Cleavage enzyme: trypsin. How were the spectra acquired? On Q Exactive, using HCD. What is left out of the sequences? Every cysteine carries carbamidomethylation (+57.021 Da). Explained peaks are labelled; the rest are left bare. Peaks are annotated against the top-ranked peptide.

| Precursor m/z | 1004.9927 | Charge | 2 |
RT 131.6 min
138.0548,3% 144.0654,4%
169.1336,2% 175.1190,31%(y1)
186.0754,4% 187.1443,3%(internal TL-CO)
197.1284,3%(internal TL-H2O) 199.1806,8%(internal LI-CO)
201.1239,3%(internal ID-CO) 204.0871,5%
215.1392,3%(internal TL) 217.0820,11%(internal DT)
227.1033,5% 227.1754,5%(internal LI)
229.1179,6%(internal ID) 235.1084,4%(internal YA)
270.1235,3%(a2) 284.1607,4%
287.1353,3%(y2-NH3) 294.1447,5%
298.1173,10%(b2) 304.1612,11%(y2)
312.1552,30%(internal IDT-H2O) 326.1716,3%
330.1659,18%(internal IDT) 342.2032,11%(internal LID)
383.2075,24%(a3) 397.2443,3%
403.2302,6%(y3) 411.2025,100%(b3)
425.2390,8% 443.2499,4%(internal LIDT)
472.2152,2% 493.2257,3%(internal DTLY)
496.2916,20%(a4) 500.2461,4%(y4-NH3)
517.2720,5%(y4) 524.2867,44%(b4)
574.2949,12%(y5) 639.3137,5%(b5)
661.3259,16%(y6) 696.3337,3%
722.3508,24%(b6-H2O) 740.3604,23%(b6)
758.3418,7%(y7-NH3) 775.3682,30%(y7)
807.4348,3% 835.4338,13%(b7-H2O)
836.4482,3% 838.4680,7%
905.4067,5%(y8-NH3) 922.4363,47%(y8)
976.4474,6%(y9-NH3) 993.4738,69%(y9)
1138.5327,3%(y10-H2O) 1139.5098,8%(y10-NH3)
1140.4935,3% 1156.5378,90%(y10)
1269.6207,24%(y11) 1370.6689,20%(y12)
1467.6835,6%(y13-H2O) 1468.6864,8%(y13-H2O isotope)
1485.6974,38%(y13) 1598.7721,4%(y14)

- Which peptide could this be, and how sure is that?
  (pyro)-QWLIDTLYAFNSGNVER - 0.99

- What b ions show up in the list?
  b2, b3, b4, b5 and b6.